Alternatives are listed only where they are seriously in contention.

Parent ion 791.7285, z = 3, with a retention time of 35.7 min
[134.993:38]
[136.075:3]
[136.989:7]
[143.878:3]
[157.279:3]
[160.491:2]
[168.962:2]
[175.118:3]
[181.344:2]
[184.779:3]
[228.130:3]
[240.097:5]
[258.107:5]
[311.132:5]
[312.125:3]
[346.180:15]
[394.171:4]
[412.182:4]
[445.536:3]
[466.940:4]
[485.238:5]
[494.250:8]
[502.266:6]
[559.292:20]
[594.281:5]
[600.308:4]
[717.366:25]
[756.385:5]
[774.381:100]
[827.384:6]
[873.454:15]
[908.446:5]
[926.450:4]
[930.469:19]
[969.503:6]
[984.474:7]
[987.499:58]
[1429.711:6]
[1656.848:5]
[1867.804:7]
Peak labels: y1 175.118 | b2-H2O 240.097 | b2 258.107 | b3-H2O 311.132 | y3 346.180 | b4-H2O 412.182 | y5-NH3 485.238 | y12++ 494.250 | y5 502.266 | y6 559.292 | y8 717.366 | y9-H2O 756.385 | y9 774.381 | b8-H2O 827.384 | y10 873.454 | b9-H2O 926.450 | y11 930.469 | b10-NH3 984.474 | y12 987.499 | y18 1429.711
Call: EQATSLNTVGGTGGIGGVGGTGGVGNR
Certainty: fairly confident, 90%
Share of listed intensity explained: 74% | Backbone bonds with an ion: 11 of 26 | Protein match: Multimerin-1 (MMRN1, Q13201) | Taxon: Homo sapiens | Observed mass: 2372.164 Da | Order not fixed by the main ion series: E1-Q2, A3-V9, G10-I15, G20-T21, G23-V24, G25-N26

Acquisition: Species of origin: Homo sapiens. Fragmentation technique: HCD.